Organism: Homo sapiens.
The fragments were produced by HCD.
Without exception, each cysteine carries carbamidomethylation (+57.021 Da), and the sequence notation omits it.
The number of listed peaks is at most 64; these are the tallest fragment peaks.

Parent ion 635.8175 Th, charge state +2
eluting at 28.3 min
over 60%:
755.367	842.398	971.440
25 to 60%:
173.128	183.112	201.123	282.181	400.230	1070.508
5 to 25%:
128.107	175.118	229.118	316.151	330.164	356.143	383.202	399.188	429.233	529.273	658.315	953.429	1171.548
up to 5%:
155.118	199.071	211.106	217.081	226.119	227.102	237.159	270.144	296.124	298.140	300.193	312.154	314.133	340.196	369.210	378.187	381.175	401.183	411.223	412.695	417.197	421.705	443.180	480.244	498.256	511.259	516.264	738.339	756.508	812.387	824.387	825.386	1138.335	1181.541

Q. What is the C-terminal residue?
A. It is arginine (R).

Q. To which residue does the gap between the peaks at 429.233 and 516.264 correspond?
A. For a gap of 87.031, the match is serine (S), with residue mass 87.032.

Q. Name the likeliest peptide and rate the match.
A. VTVESPEEPQR
Chance of being right: 99%

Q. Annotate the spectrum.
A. 173.128 is a2 | 175.118 is y1 | 183.112 is b2-H2O | 199.071 is int ES-H2O | 201.123 is b2 | 211.106 is int VE-H2O | 217.081 is int ES | 226.119 is int PQ | 227.102 is int PE | 229.118 is int VE | 282.181 is b3-H2O | 296.124 is int ESP-H2O | 298.140 is int VES-H2O | 300.193 is b3 | 312.154 is int TVE-H2O | 314.133 is int ESP | 316.151 is int VES | 330.164 is int TVE | 356.143 is int PEE | 378.187 is y6++ | 383.202 is y3-NH3 | 400.230 is y3 | 411.223 is b4-H2O | 412.695 is y7-H2O++ | 417.197 is int TVES | 421.705 is y7++ | 429.233 is b4 | 443.180 is int ESPE | 498.256 is b5-H2O | 511.259 is y4-H2O | 516.264 is b5 | 529.273 is y4 | 658.315 is y5 | 738.339 is y6-NH3 | 755.367 is y6 | 824.387 is y7-H2O | 842.398 is y7 | 953.429 is y8-H2O | 971.440 is y8 | 1070.508 is y9 | 1171.548 is y10

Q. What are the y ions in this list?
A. y1, y3, y4, y5, y6, y7, y8, y9 and y10.